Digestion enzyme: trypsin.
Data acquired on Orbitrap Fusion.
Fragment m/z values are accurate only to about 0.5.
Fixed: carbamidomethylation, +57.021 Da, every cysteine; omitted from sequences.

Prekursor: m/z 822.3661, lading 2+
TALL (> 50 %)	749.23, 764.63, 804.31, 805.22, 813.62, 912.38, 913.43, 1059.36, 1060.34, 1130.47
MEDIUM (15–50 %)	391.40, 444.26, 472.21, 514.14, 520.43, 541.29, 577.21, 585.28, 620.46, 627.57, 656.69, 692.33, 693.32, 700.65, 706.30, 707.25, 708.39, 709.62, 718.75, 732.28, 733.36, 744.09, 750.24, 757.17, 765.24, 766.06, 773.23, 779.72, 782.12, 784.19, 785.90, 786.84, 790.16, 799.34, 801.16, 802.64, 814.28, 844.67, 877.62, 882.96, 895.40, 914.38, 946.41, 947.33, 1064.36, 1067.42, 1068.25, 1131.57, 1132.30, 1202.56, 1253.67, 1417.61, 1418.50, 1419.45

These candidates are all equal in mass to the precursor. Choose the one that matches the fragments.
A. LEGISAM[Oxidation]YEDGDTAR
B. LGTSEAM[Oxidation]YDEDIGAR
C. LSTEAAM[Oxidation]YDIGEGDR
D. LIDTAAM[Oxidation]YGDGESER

The answer is LIDTAAM[Oxidation]YGDGESER, option D. b and y ion matches: 2 for A, 2 for B, 2 for C and 17 for D.

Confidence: firm
Ion assignments: 577.21 -> y5, 692.33 -> y6, 749.23 -> y7, 912.38 -> y8, 1059.36 -> y9, 1130.47 -> y10, 1417.61 -> y13, 766.06 -> y14^2+, 514.14 -> b5, 585.28 -> b6, 732.28 -> b7, 895.40 -> b8, 1067.42 -> b10, 813.62 -> p-H2O^2+, 750.24 -> y7 isotope, 1060.34 -> y9 isotope, 1131.57 -> y10 isotope, 1418.50 -> y13 isotope